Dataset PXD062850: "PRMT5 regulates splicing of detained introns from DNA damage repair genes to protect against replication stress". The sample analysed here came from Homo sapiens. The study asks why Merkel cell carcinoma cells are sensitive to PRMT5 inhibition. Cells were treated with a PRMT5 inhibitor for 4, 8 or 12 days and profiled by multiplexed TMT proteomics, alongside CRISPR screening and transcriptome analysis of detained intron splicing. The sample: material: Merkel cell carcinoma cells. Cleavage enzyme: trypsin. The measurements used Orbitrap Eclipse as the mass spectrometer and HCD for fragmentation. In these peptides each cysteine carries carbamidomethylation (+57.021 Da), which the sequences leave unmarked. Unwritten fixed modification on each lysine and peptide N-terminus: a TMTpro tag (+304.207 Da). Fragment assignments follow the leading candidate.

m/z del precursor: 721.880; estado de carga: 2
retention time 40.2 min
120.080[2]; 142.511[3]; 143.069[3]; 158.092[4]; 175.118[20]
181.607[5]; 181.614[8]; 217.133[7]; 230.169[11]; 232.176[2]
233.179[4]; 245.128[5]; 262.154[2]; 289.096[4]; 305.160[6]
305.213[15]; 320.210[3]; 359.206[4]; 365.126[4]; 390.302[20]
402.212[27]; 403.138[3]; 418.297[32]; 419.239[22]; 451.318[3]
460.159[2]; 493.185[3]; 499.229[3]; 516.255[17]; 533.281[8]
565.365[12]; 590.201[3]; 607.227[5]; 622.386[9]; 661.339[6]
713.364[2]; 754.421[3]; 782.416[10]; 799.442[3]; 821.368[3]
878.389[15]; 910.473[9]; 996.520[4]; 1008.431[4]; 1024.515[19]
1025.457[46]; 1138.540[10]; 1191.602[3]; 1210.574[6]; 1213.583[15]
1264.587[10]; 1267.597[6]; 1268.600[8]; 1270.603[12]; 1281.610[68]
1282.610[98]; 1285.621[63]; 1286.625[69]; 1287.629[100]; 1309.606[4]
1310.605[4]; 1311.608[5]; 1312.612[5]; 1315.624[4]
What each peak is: 175.118 y1 +R, 419.239 y3 +PF, 533.281 y4 +N, 661.339 y5 +Q, 821.368 y6 +C, 878.389 y7 +G, 1025.457 y8 +F, 418.297 b1 +I, 565.365 b2 +F, 622.386 b3 +G, 782.416 b4 +C, 910.473 b5 +Q, 1024.515 b6 +N, 158.092 y1-NH3, 305.160 y2-NH3, 402.212 y3-NH3, 516.255 y4-NH3, 1008.431 y8-NH3, 390.302 a1, 754.421 a4, 996.520 a6, 713.364 precursor-NH3++, 365.126 int. FGC, 403.138 int. CQN, 460.159 int. GCQN, 493.185 int. FGCQ, 120.080 F immonium, 305.213 cleaved tag
Likeliest peptide: IFGCQNPFR
Match confidence: 99%
Molecular formula: C59[13C]7H100N16[15N]2O16S; Calculated mass: 1441.7461 Da; Share of listed intensity explained: 36%; Backbone bonds with an ion: 7 of 8; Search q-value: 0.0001; From protein: Midasin (MDN1, Q9NU22); Protein's organism: Homo sapiens; Residues whose order the peaks leave open: P7-F8